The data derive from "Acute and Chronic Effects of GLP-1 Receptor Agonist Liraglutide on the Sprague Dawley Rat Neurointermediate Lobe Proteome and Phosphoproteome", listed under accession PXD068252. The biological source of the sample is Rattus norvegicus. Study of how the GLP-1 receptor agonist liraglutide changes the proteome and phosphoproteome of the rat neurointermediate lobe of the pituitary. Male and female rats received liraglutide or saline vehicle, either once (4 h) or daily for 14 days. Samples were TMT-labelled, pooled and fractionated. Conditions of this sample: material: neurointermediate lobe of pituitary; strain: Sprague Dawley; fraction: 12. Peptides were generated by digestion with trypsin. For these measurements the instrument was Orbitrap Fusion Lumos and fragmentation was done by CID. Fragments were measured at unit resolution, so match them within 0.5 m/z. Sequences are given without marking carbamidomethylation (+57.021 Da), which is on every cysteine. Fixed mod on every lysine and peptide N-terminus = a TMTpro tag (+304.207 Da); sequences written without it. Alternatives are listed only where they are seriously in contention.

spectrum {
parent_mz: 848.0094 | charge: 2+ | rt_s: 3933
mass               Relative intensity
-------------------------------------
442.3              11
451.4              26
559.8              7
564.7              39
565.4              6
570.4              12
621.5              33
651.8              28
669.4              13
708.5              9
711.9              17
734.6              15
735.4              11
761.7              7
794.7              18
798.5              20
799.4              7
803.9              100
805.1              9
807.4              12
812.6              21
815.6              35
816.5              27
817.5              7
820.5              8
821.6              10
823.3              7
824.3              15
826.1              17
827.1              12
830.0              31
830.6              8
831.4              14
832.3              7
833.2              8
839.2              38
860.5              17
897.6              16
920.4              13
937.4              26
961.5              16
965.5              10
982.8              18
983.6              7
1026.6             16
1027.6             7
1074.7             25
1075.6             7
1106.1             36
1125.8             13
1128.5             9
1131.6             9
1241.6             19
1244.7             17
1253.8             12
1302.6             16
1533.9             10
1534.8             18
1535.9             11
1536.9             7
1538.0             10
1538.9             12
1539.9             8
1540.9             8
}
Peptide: HQVEYLGLK
Confidence: very high
Mods: only the fixed ones | Monoisotopic mass: 1694.0012 Da | Share of listed intensity explained: 30% | Backbone bonds with an ion: 8 of 8 | Taxon: Rattus norvegicus | Stretches of unproven order: none
Peak assignments: y1 at 451.4 | y3 at 621.5 | y4 at 734.6 | y5 at 897.6 | y6 at 1026.6 | y7 at 1125.8 | y8 at 1253.8 | b1 at 442.3 | b2 at 570.4 | b3 at 669.4 | b4 at 798.5 | b5 at 961.5 | b6 at 1074.7 | b7 at 1131.6 | b8 at 1244.7 | parent-H2O++ at 839.2 | b4 M+1 at 799.4 | y6 M+1 at 1027.6 | b6 M+1 at 1075.6